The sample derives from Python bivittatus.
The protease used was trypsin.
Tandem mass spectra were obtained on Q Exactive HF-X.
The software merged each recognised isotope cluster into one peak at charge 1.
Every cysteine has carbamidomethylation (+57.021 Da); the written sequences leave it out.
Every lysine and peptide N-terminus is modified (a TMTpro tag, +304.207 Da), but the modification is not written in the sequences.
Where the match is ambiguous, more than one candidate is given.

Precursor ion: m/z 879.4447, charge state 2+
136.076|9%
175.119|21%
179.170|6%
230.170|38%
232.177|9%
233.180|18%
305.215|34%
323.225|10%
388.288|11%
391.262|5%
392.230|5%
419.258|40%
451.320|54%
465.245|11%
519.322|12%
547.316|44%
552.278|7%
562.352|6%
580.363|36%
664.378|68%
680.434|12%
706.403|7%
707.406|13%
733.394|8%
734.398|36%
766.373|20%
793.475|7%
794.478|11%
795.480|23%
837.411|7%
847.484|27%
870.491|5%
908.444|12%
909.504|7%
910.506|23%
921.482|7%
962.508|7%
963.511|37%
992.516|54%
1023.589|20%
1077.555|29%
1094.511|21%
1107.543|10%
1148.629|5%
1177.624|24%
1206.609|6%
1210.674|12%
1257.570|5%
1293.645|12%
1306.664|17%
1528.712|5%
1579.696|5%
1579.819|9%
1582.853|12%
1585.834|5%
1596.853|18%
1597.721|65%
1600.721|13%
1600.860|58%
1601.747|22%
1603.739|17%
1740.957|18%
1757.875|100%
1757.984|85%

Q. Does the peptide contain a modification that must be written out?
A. Nope.

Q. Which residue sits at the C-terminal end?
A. Arginine, written R.

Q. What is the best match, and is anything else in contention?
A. CSVDAAADYVAGVR - almost certain, 99%

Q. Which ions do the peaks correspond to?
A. immonium Y at 136.076 | y1 at 175.119 | intact tag at 305.215 | b1 at 465.245 | b2 at 552.278 | y6 at 664.378 | b4 at 766.373 | b5 at 837.411 | b6 at 908.444 | y9 at 921.482 | y10 at 992.516 | b8 at 1094.511 | y11 at 1107.543 | y12 at 1206.609 | b9 at 1257.570 | y13 at 1293.645 | precursor at 1757.875

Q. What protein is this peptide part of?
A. Dihydroorotate dehydrogenase (quinone), mitochondrial (DHODH, A0A9F2QZP7), residues 132 to 145.